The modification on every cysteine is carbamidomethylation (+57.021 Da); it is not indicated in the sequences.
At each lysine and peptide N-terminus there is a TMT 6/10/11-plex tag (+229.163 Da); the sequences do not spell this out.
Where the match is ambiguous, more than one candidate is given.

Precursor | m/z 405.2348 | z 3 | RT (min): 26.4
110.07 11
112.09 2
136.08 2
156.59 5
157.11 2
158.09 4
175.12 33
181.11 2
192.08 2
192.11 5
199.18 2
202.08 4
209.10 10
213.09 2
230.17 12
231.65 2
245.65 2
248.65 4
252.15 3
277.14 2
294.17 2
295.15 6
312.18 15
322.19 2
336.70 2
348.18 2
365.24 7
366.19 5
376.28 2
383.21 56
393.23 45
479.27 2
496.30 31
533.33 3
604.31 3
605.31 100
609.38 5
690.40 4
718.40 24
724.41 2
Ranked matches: {"YPDLIAHR": "60%", "YPDLLAHR": "40%"}
I/L variants: identical fragment masses.
Neutral mass: 1212.683 Da
Annotated peaks, taking the likeliest candidate: 605.31 (b3), 383.21 (y3), 393.23 (b1), 175.12 (y1), 496.30 (y4), 718.40 (b4), 312.18 (y2), 230.17 (cleaved tag), 110.07 (imm H), 209.10 (internal AH), 365.24 (a1), 295.15 (y2-NH3), 156.59 (y2^2), 609.38 (y5), 366.19 (y3-NH3), 192.11 (y3^2), 158.09 (y1-NH3), 248.65 (y4^2), 690.40 (a4), 479.27 (y4-NH3), 213.09 (internal PD), 181.11 (internal AH-CO), 724.41 (y6), 136.08 (imm Y), 322.19 (internal IAH), 112.09 (imm R-NH3), 157.11 (y1-H2O), 294.17 (y2-H2O)

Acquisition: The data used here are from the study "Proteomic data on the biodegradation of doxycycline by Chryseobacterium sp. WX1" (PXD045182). Sample from Chryseobacterium sp. P567. Conditions of this sample: strain: WX1; material: cells; time: 24 h; medium: doxycycline degradation medium. Enzymatic digestion was performed using trypsin. How were the spectra acquired? On Orbitrap Exploris 480, using HCD.